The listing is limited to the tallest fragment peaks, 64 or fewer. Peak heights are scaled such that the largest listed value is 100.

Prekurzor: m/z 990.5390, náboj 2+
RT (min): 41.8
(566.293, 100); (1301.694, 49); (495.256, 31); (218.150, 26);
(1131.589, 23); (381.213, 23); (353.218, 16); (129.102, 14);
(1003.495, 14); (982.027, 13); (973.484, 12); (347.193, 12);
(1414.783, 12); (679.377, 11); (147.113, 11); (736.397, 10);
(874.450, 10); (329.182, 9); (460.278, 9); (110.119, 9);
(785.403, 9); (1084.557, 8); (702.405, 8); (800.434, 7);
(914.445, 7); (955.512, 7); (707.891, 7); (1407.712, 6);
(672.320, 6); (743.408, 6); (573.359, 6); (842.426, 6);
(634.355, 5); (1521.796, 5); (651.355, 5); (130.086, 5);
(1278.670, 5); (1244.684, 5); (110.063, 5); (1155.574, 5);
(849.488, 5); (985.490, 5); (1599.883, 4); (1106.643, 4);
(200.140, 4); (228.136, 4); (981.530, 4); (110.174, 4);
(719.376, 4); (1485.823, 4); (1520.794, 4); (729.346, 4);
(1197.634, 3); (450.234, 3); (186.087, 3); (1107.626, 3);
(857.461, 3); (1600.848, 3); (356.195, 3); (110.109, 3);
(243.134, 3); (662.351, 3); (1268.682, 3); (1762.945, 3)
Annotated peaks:
566.293 b(6)
1301.694 y(12)
495.256 b(5)
218.150 y(2)
1131.589 y(10)
381.213 b(4)
353.218 a(4)
129.102 y(1)-H2O
1003.495 y(9)
982.027 prec-NH3^2+
347.193 y(3)
1414.783 y(13)
679.377 b(7)
147.113 y(1)
736.397 b(8)
874.450 y(8)
329.182 y(3)-H2O
460.278 y(4)
702.405 y(6)
800.434 y(15)^2+
707.891 y(13)^2+
1407.712 b(14)
743.408 y(14)^2+
573.359 y(5)
1521.796 b(15) M+1
651.355 y(12)^2+
130.086 y(1)-NH3
1278.670 b(13)
1244.684 y(11)
849.488 b(9)
985.490 y(9)-H2O
200.140 y(2)-H2O
228.136 IN internal
981.530 prec-H2O^2+
719.376 b(8)-NH3
1485.823 y(14)
1520.794 b(15)
186.087 NA internal
356.195 GINA internal
243.134 EL internal
662.351 b(7)-NH3
Interpretation: LN(-17.03)GINAIGIKEGDELLEAK [tentative]

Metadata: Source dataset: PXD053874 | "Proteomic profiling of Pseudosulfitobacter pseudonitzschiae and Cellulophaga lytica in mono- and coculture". The study covers Cellulophaga lytica and Pseudosulfitobacter pseudonitzschiae. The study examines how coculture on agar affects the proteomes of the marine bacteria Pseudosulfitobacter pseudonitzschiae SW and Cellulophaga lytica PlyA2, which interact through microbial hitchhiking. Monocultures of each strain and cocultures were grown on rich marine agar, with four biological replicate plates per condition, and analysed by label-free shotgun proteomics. Cells harvested from RMAR agar plates, lysed in SDS/DTT buffer by sonication, digested using protein aggregation capture on microparticles; nano-LC (nLC1000) Orbitrap Exploris 480 data-dependent MS/MS, label-free quantification with MaxQuant. Conditions of this sample: material: cells from agar colonies; medium: RMAR agar (1.2% agar). Proteolytic enzyme: trypsin. Instrument used: Orbitrap Exploris 480. Fragmentation used: HCD.